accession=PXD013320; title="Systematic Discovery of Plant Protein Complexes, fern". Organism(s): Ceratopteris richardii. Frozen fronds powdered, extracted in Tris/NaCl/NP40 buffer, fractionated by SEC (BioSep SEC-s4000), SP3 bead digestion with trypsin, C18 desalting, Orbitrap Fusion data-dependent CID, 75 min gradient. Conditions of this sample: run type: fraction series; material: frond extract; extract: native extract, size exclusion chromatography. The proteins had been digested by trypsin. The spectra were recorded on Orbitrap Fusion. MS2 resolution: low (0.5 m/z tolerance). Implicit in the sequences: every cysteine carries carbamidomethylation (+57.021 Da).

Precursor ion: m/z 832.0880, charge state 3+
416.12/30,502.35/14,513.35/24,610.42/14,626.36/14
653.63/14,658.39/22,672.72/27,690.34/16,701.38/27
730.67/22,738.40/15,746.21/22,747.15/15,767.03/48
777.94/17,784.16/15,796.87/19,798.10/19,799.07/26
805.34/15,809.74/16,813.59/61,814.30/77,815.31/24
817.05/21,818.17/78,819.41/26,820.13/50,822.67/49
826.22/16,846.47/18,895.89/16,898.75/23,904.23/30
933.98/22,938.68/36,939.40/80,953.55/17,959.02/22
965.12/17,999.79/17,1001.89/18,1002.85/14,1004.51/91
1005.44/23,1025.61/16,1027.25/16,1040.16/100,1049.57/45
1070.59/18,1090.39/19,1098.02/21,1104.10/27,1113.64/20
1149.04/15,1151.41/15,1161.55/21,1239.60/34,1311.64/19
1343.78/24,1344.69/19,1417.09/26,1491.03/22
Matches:
1. AAVIQTQQIYQVFWEAMADPGK (confidence 90%)
Mass error: +2.4 ppm
Share of listed intensity explained: 32%
Bond coverage: 8 of 21
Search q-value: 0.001
Taxon: Ceratopteris richardii
Order taken from the database: A1-I4, Q5-I9, Y10-V12, E15-A16, M17-A18, P20-K22
Peak identities:
ion	m/z
y4	416.12
y8	818.17
y10	1151.41
y18^2	1070.59
b9	953.55
b12	1343.78
b12^2	672.72
b13^2	746.21
b16^2	939.40
b18^2	1040.16
b19^2	1098.02
y9 or b17^2	1004.51
prec-18^3	826.22
b12 isotope	1344.69